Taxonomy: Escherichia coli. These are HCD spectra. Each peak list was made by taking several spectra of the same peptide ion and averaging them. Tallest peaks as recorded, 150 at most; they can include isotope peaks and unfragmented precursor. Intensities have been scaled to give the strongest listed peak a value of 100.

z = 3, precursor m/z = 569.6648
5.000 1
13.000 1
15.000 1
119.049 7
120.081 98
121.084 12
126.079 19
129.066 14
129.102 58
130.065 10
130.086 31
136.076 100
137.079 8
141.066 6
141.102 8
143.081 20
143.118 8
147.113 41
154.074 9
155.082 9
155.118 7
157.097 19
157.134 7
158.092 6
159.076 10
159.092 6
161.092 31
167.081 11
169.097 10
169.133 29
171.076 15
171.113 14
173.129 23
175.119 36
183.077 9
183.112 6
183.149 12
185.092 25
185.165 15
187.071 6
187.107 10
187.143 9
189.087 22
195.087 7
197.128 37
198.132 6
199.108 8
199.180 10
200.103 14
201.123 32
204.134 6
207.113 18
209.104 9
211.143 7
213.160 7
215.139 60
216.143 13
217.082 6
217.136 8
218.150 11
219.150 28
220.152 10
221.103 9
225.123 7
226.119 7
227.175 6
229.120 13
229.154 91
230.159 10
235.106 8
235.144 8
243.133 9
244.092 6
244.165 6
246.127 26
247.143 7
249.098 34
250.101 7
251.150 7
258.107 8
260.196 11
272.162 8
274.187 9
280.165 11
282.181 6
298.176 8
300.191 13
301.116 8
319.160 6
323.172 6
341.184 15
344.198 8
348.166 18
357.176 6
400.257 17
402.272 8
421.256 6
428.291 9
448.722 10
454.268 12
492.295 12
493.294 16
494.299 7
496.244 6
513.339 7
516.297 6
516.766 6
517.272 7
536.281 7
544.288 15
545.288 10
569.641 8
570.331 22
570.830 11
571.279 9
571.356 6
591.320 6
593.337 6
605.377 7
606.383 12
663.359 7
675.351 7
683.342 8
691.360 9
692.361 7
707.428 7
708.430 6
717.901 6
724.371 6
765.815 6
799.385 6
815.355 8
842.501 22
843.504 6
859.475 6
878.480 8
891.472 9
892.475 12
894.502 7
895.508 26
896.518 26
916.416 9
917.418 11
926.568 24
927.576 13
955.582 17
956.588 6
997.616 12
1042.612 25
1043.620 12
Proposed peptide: TSSLALHAPSQIVAAIK
Estimated confidence: highly likely, 90%
Other candidates: none
Modified residues: none | Formula: C76H131N21O23 | Monoisotopic mass: 1705.9727 Da | Source protein: Lactose operon repressor (lacI, P03023) | Residues: 68-84 | Protein's organism: Escherichia coli | Residues the ladder does not order: T1-S2, S3-H7, S10-V13
Peak labels: y1-H2O at 129.102 | y1-NH3 at 130.086 | y1 at 147.113 | a2 at 161.092 | b2-H2O at 171.076 | b2 at 189.087 | b3-H2O at 258.107 | y2 at 260.196 | y4 at 402.272 | y14-H2O^2 at 707.428 | b9 at 878.480 | y9 at 926.568 | y9 iso1 at 927.576 | y10 at 997.616